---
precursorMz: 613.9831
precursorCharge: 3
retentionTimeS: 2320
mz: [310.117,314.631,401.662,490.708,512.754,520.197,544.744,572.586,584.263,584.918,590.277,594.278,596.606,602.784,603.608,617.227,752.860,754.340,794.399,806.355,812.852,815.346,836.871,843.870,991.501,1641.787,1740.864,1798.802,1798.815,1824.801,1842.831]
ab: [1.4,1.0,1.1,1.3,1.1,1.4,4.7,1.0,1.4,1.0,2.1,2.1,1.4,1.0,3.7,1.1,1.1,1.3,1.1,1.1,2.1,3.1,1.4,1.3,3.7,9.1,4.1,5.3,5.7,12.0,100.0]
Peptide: VVGDTTYISSGLKENEK
Reliability: low
Precursor neutral mass: 1838.927 Da
Identified fragments:
y9: 991.501
y15: 1641.787
y16: 1740.864

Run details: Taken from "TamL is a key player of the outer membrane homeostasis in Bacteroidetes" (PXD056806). The biological material was derived from Flavobacterium johnsoniae. The sample: medium: CYE medium. Proteins were subjected to digestion with trypsin. Tandem mass spectra were obtained on timsTOF Pro.